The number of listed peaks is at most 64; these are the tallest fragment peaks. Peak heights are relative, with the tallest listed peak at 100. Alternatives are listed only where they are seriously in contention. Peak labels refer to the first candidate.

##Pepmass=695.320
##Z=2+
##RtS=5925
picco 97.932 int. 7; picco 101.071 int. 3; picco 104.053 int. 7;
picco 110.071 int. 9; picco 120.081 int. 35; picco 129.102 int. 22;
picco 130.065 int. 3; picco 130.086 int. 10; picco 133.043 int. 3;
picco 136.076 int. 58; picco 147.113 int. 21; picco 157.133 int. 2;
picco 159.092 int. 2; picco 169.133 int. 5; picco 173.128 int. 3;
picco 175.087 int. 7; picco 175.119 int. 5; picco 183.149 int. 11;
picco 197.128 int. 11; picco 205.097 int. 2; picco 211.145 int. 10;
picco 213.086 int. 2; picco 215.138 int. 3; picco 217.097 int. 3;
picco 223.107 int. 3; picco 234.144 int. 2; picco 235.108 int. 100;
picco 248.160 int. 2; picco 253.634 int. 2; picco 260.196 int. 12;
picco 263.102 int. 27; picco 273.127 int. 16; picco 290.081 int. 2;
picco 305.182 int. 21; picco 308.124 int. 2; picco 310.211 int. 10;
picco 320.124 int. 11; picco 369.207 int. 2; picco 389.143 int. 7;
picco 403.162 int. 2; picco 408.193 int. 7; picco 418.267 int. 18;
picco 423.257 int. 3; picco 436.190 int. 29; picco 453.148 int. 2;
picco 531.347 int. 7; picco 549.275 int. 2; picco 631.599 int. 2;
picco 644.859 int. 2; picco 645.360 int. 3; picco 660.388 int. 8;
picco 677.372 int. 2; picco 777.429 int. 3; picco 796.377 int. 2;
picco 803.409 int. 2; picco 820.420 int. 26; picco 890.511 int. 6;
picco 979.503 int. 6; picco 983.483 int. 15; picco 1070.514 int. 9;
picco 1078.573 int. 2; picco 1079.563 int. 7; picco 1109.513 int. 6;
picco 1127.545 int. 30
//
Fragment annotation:
Imm-F: 120.08
y1-H2O: 129.10
y1-NH3: 130.09
Imm-C(cam): 133.04
Imm-Y: 136.08
y1: 147.11
internal FG: 205.10
a2: 235.11
y2: 248.16
b2: 263.10
internal C[Carbamidomethyl]E: 290.08
y3: 305.18
internal GSY: 308.12
b3: 320.12
b4-H2O: 389.14
internal C[Carbamidomethyl]EI: 403.16
y4: 418.27
y5: 531.35
y6: 660.39
y7: 820.42
y8: 983.48
y9: 1070.51
y10: 1127.55
Match: DFGSYC[Carbamidomethyl]EILGTK - 99%
Explained intensity: 66%; Bond coverage: 10 of 11; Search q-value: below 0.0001; From protein: Opine dehydrogenase domain-containing protein (NEMVEDRAFT_v1g179381, A7RLH1); Observed mass: 1388.625 Da; Order taken from the database: D1-F2

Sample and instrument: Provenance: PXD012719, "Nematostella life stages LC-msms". Source species: Nematostella vectensis. The protease used was trypsin. MS/MS on Q Exactive, fragmentation by HCD.